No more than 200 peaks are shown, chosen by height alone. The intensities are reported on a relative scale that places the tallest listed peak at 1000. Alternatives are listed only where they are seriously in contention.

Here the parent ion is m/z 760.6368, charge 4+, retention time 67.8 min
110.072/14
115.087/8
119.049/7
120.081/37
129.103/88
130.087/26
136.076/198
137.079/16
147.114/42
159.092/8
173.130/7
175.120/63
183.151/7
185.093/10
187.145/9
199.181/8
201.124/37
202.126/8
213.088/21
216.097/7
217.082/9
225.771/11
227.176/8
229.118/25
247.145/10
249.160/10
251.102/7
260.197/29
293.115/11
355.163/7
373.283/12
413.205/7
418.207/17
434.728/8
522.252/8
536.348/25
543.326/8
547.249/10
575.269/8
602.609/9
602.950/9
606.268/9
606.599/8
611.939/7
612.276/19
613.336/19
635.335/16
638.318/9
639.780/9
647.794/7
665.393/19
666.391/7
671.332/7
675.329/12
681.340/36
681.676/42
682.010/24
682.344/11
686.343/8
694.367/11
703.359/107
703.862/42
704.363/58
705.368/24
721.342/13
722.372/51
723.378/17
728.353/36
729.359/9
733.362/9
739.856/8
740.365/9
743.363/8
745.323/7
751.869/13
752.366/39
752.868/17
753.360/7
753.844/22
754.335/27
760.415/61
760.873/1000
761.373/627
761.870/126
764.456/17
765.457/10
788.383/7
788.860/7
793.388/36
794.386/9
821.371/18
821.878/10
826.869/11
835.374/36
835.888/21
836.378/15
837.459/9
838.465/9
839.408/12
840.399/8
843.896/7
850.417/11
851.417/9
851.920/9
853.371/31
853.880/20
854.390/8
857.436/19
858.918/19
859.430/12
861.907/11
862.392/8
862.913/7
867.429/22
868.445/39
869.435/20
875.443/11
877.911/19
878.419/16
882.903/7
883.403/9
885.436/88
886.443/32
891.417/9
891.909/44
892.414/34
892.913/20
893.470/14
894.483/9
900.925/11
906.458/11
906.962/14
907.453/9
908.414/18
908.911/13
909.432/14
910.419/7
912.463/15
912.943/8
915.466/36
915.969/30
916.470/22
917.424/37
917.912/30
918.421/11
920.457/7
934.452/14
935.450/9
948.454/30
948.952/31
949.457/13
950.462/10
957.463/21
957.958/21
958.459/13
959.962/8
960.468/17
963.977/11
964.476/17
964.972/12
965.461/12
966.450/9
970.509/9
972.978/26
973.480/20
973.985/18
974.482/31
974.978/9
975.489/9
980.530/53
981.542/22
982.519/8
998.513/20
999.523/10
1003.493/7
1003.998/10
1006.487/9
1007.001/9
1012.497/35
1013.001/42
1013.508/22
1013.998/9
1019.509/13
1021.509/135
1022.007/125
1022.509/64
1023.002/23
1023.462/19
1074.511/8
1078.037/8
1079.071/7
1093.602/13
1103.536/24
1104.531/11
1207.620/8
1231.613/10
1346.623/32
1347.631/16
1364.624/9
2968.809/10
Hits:
1. KYETLSYLPDLSQEQLLSEVEYLLK with a potassium ion in place of a proton (+37.956 Da); the site is not settled - probable, 90%
Observed mass: 3038.518 Da
Peaks accounted for: 129.103 -> y1-H2O; 130.087 -> y1-NH3; 136.076 -> Y immonium; 137.079 -> Y immonium isotope; 147.114 -> y1; 173.130 -> LS-CO internal; 185.093 -> PD-CO internal; 187.145 -> y3++; 199.181 -> LL-CO internal; 201.124 -> LS internal; 202.126 -> LS internal isotope; 213.088 -> PD internal; 216.097 -> SQ internal; 217.082 -> SE internal; 227.176 -> LL internal; 229.118 -> DL internal; 251.102 -> SY internal; 260.197 -> y2; 293.115 -> YE internal; 373.283 -> y3; 413.205 -> PDLS internal; 522.252 -> b4; 536.348 -> y4; 635.335 -> b5; 665.393 -> y5; 666.391 -> y5 isotope; 722.372 -> b6; 723.378 -> b6 isotope; 764.456 -> y6; 765.457 -> y6 isotope; 850.417 -> y14-NH3++; 857.436 -> a7; 858.918 -> y14++; 867.429 -> b7-H2O; 885.436 -> b7; 886.443 -> b7 isotope; 906.458 -> y15-H2O++; 906.962 -> y15-H2O++ isotope; 908.414 -> b15-H2O++; 908.911 -> b15-H2O++ isotope; 915.466 -> y15++; 915.969 -> y15++ isotope; 916.470 -> y15++ 2nd isotope; 917.424 -> b15++; 963.977 -> y16-H2O++; 964.476 -> y16-NH3++; 964.972 -> y16-NH3++ isotope; 965.461 -> b16-NH3++; 972.978 -> y16++; 973.480 -> y16++ isotope; 973.985 -> y16++ 2nd isotope; 974.482 -> y16++ 3rd isotope; 980.530 -> y8; 998.513 -> b8; 999.523 -> b8 isotope; 1012.497 -> y17-H2O++; 1013.001 -> y17-H2O++ isotope; 1013.508 -> y17-H2O++ 2nd isotope; 1021.509 -> y17++; 1022.007 -> y17++ isotope; 1022.509 -> y17++ 2nd isotope; 1023.002 -> y17++ 3rd isotope; 1078.037 -> y18++; 1093.602 -> y9

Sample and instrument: The protein sample was treated with trypsin for digestion. Fragmentation: HCD.